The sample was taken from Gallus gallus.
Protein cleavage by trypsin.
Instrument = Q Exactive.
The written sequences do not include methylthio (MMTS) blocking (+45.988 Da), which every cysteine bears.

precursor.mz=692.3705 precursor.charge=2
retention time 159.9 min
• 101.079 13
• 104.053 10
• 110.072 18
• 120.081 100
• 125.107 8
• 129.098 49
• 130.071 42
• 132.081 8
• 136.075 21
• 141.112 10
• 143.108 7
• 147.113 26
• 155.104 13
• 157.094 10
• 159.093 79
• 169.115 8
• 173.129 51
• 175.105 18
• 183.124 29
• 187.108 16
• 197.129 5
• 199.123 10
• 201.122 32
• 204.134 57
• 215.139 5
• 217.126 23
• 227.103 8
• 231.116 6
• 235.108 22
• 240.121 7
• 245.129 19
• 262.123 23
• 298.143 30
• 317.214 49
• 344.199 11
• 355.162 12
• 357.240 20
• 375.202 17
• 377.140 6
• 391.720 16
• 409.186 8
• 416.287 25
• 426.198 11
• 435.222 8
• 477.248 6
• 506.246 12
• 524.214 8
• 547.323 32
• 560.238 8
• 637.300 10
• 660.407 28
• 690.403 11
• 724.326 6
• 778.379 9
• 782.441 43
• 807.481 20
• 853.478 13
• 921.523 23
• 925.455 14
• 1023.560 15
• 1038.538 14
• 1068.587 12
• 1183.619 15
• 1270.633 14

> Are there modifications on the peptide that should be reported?
No, none to report.

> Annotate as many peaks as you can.
| m/z | ion |
|---|---|
| 120.081 | F immonium |
| 204.134 | y2 |
| 173.129 | a2 |
| 317.214 | y3 |
| 547.323 | y5 |
| 201.122 | b2 |
| 298.143 | b3-H2O |
| 660.407 | y6 |
| 147.113 | y1 |
| 416.287 | y4 |
| 921.523 | y8 |
| 807.481 | y7 |
| 245.129 | int. LM |
| 375.202 | int. NFL |
| 187.108 | y2-NH3 |
| 1183.619 | y10 |
| 1270.633 | y11 |
| 1068.587 | y9 |
| 344.199 | int. LMV |
| 104.053 | M immonium |
| 409.186 | int. FNF |
| 560.238 | b5-NH3 |
| 524.214 | int. DFNF |
| 231.116 | int. MV |
| 724.326 | b6 |

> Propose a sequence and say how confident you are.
{"LSDFNFLMVLGK": 0.99}

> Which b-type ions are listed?
b2 and b6.

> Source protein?
Protein kinase C (PRKCB, A0A1D5PUY5), residues 338 to 349 (other genes whose proteins hold it: 1).

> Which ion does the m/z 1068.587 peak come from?
The peak at m/z 1068.587 is the ion y9, which here means the last 9 residues (FNFLMVLGK), charge 1+.

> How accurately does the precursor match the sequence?
Calculated m/z 692.3707 implies an error of -0.3 ppm.